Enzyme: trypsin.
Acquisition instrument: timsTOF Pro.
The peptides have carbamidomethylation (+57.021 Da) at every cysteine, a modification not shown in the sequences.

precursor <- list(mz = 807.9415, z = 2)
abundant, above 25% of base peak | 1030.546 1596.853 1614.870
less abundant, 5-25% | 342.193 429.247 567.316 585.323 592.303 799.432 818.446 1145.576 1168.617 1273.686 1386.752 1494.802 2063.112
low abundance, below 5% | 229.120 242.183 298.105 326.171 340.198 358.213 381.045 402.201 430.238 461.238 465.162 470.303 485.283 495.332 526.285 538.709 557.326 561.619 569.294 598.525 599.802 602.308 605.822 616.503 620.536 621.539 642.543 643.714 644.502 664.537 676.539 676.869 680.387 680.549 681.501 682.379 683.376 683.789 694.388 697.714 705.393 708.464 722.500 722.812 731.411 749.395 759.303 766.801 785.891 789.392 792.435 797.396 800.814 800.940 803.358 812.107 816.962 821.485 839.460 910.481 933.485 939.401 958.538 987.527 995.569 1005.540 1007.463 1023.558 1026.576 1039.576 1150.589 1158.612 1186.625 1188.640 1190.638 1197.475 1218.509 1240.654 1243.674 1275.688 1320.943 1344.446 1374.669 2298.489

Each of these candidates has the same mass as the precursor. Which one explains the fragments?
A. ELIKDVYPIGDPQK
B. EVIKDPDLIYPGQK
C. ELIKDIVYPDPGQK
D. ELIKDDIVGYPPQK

It is B, EVIKDPDLIYPGQK. b and y ions with a match: 2 for A, 15 for B, 2 for C and 1 for D.

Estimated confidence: 0.99
Matched peaks: b2 229.120, int. PDL 326.171, y4 429.247, b4 470.303, a5 557.326, b5-H2O 567.316, b5 585.323, y5 592.303, b6 682.379, y6 705.393, b7 797.396, prec-NH3++ 799.432, b8 910.481, y8 933.485, a9 995.569, b9-H2O 1005.540, b9 1023.558, y9 1030.546, y10 1145.576, b10-H2O 1168.617, b10 1186.625, y11 1273.686, y12 1386.752, prec 1614.870